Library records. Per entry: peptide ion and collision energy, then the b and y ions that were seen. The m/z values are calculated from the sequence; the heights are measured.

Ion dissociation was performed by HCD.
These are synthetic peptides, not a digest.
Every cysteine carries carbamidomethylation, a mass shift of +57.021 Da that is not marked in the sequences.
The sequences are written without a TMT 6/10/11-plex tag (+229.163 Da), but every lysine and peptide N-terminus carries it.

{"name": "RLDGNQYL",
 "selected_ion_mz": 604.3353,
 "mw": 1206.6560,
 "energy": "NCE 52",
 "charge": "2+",
 "peaks": [[132.102,48,"y1"],[295.165,16,"y2"],[336.206,45,"b4^2+"],[386.271,100,"b1"],[393.227,74,"b5^2+"],[457.256,35,"b6^2+"],[499.355,32,"b2"],[614.382,81,"b3"],[671.404,42,"b4"],[785.447,90,"b5"],[913.505,6,"b6"]]}

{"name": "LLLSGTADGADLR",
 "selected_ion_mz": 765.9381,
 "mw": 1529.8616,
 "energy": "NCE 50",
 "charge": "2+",
 "peaks": [[175.119,73,"y1"],[288.203,100,"y2"],[343.254,65,"b1"],[403.230,1,"y3"],[456.338,32,"b2"],[531.289,13,"y5"],[569.422,13,"b3"],[656.454,6,"b4"],[713.476,5,"b5"],[814.524,2,"b6"]]}

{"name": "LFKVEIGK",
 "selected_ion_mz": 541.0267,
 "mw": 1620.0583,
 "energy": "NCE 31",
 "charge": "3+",
 "peaks": [[343.254,25,"b1"],[376.276,13,"y1"],[424.294,32,"b3^2+"],[433.297,43,"y2"],[473.828,45,"b4^2+"],[490.323,7,"b2"],[538.349,100,"b5^2+"],[546.381,55,"y3"],[566.379,21,"y6^2+"],[594.891,34,"b6^2+"],[623.402,8,"b7^2+"],[639.913,79,"y7^2+"],[675.424,34,"y4"],[774.492,18,"y5"]]}

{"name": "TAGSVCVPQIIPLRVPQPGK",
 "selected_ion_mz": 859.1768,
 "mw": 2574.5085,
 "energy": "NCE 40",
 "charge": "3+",
 "peaks": [[331.218,38,"b1"],[376.276,50,"y1"],[402.255,19,"b2"],[433.297,8,"y2"],[459.276,19,"b3"],[530.350,100,"y3"],[546.308,45,"b4"],[610.887,16,"y9^2+"],[645.377,47,"b5"],[658.409,6,"y4"],[667.430,8,"y10^2+"],[723.972,3,"y11^2+"],[755.461,73,"y5"],[805.408,97,"b6"],[836.527,48,"y13^2+"],[854.530,16,"y6"],[861.500,17,"b14^2+"],[886.061,6,"y14^2+"],[904.476,86,"b7"],[966.077,10,"y15^2+"],[1010.631,3,"y7"],[1023.590,7,"b17^2+"],[1123.156,3,"y19^2+"],[1129.587,22,"b9"],[1220.768,56,"y9"],[1242.671,9,"b10"],[1333.852,17,"y10"],[1355.755,9,"b11"],[1446.936,5,"y11"],[1672.047,44,"y13"]]}